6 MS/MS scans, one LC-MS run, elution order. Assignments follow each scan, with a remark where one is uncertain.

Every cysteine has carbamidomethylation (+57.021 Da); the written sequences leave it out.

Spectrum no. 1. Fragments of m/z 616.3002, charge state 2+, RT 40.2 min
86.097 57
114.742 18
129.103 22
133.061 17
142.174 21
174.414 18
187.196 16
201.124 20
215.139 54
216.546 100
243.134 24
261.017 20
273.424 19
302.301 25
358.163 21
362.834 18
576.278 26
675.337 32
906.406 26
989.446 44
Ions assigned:
576.278	y5
675.337	y6 +V
989.446	y9 +DAQ
243.134	b2 +IE
358.163	b3 +D
215.139	a2
86.097	imm. L/I
Likeliest peptide: IEDAQVQDTGR
Match confidence: good, 90%
Not ruled out: none

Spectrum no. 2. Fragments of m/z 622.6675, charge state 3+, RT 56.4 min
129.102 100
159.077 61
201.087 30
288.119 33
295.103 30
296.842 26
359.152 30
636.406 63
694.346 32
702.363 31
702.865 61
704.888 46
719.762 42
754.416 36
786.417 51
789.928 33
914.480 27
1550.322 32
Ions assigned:
636.406	y5
704.888	y12²⁺
754.416	y13²⁺ +V
789.928	y14²⁺ +A
159.077	b2 +TG
288.119	b3 +E
359.152	b4 +A
129.102	y1-H2O
Likeliest peptide: TGEAVAEKDSEITFIKK
Match confidence: good, 90%
Not ruled out: none

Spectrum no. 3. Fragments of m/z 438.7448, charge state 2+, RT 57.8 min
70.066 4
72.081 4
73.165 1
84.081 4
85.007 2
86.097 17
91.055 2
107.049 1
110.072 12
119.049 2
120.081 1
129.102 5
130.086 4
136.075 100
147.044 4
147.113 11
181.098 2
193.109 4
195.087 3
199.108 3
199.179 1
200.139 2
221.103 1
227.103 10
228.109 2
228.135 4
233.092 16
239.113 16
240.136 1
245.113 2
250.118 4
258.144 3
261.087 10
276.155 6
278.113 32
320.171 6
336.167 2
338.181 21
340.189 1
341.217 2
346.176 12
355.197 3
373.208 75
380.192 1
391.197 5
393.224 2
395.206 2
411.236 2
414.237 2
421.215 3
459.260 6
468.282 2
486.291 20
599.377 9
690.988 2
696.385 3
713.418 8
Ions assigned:
147.113	y1 +K
276.155	y2 +E
373.208	y3 +P
486.291	y4 +L
599.377	y5 +L
713.418	y6 +N
278.113	b2 +YN
391.197	b3 +L
129.102	y1-H2O
130.086	y1-NH3
258.144	y2-H2O
355.197	y3-H2O
468.282	y4-H2O
696.385	y6-NH3
261.087	b2-NH3
250.118	a2
199.108	PE-CO internal
200.139	NL-CO internal
227.103	PE internal
228.135	NL internal
340.189	LPE internal
341.217	NLL internal
70.066	imm. P
84.081	imm. K-NH3
86.097	imm. L/I
136.075	imm. Y
Likeliest peptide: YNLLPEK
Match confidence: tentative, 50%
Not ruled out: YNILPEK, tentative, 50%

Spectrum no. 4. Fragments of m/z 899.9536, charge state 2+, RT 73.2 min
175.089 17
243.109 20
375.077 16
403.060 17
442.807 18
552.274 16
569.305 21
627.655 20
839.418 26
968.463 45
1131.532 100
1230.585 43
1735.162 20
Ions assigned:
839.418	y8
968.463	y9 +E
1131.532	y10 +Y
1230.585	y11 +V
569.305	b5
552.274	b5-NH3
243.109	NQ internal
Likeliest peptide: VNQNLVYESGSLNFSK
Match confidence: good, 90%
Not ruled out: none

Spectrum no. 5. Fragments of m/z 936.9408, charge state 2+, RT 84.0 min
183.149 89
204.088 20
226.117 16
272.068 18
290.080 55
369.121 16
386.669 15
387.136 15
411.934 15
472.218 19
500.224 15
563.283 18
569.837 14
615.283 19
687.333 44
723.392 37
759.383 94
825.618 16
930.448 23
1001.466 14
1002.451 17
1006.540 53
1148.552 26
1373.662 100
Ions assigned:
759.383	y6
930.448	y8 +GN
1148.552	y10 +FA
1373.662	y12 +PQ
687.333	y12²⁺
290.080	b2 +EC
387.136	b3 +P
272.068	b2-H2O
369.121	b3-H2O
226.117	PQ internal
615.283	PQFAGN internal
Likeliest peptide: ECPIPQFAGNPPMTWK
Match confidence: good, 90%
Not ruled out: none

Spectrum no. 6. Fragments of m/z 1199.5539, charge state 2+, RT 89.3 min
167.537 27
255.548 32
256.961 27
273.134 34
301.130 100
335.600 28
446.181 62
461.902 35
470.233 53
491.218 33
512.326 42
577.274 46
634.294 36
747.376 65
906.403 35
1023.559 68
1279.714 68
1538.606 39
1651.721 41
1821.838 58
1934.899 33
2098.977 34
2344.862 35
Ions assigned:
470.233	y4
906.403	y8
1651.721	y14
1821.838	y16 +GI
1934.899	y17 +I
301.130	b2 +HY
577.274	b4 +YI
634.294	b5 +G
747.376	b6 +I
446.181	b3-H2O
273.134	a2
Likeliest peptide: HYYIGIIETTWDYASDHGEK
Match confidence: good, 90%
Not ruled out: none

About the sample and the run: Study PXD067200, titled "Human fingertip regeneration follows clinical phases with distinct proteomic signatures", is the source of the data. The sample was sourced from Homo sapiens. Sample conditions: material: wound fluid; clinical group: fingertip amputation wound; treatment: silicone finger cap. Enzymatic digestion was performed using trypsin. Data acquired on Q Exactive HF.